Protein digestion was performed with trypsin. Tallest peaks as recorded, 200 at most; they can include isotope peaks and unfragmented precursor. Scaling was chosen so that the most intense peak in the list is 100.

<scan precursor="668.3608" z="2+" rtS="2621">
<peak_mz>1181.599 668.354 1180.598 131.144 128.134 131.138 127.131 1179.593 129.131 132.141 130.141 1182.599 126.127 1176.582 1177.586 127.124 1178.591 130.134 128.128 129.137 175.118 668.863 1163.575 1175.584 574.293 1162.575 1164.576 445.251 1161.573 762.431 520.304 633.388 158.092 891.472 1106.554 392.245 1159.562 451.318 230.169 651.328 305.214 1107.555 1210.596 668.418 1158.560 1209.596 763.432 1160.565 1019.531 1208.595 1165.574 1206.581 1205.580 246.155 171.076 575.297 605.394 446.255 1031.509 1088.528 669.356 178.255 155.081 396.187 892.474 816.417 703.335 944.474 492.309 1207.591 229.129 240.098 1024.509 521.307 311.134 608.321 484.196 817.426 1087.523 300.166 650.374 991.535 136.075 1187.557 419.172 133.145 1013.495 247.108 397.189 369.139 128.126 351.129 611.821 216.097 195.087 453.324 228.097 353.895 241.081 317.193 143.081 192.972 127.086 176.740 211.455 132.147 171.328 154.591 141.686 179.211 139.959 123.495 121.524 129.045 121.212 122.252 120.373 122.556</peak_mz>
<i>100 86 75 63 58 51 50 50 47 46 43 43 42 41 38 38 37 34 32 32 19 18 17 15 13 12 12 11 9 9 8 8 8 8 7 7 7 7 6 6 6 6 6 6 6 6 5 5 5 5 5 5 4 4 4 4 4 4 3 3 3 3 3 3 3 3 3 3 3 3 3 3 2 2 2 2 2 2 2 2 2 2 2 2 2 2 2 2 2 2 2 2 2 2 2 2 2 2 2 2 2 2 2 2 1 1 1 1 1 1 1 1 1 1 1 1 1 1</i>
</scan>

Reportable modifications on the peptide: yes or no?
Yes. Modification(s): a TMTpro tag on the N-terminus.

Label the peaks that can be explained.
175.118 y1 +R
246.155 y2 +A
317.193 y3 +A
445.251 y4 +Q
574.293 y5 +E
703.335 y6 +E
816.417 y7 +L
944.474 y8 +Q
392.245 b1 +[TMTpro]-S
520.304 b2 +Q
633.388 b3 +L
762.431 b4 +E
891.472 b5 +E
1019.531 b6 +Q
158.092 y1-NH3
229.129 y2-NH3
300.166 y3-NH3
492.309 a2
605.394 a3
991.535 a6
305.214 intact tag
126.127 reporter
127.124 reporter
127.131 reporter
128.126 reporter
128.128 reporter
128.134 reporter
129.131 reporter
129.137 reporter
130.134 reporter
130.141 reporter
131.138 reporter
131.144 reporter
132.141 reporter
132.147 reporter
133.145 reporter
446.255 y4+i
521.307 b2+i
575.297 y5+i
763.432 b4+i
817.426 y7+i
892.474 b5+i

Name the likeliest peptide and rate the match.
[TMTpro]-SQLEEQAAR, near certain, 99%